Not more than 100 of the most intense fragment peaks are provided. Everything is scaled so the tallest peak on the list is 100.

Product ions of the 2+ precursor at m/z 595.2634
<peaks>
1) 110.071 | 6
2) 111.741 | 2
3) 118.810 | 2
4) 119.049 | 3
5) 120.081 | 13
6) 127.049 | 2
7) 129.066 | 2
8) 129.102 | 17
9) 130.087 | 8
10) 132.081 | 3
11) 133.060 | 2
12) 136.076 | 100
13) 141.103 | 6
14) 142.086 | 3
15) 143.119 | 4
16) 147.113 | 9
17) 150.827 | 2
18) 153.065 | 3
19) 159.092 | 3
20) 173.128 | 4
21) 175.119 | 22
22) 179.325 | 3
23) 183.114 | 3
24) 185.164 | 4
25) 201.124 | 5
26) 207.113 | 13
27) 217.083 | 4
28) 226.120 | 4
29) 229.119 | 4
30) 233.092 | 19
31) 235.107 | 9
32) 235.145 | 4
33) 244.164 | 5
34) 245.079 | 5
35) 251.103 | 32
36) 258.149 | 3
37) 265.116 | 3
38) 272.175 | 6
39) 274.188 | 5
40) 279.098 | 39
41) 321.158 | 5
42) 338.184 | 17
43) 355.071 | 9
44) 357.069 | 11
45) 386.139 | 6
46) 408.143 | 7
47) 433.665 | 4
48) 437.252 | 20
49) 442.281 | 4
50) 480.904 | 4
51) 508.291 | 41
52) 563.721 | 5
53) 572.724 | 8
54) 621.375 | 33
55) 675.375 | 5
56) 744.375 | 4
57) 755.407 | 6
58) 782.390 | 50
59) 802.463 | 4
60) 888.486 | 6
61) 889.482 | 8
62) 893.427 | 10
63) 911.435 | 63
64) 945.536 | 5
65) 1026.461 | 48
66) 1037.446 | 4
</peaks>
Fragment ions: y1 175.119, y2 338.184, y3 437.252, y4 508.291, y5 621.375, y6 782.390, y7 911.435, y8 1026.461, b2 279.098, b3 408.143, y2-NH3 321.158, y7-H2O 893.427, a2 251.103, internal DE-CO 217.083, internal DE 245.079, immonium Y 136.076
Putative IDs:
#1 YDEC(+58.01)LAVYR (almost certain, 99%)
Monoisotopic mass: 1188.5121 Da; Share of listed intensity explained: 64%; Order not shown by the fragments: none

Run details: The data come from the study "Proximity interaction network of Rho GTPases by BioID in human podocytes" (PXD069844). organism=Homo sapiens. Conditions of this sample: material: immortalized podocytes, streptavidin pulldown; treatment: BioID bait Rac1; genotype: nucleotide-free mutant. The digesting enzyme was trypsin. MS instrument: Orbitrap Fusion.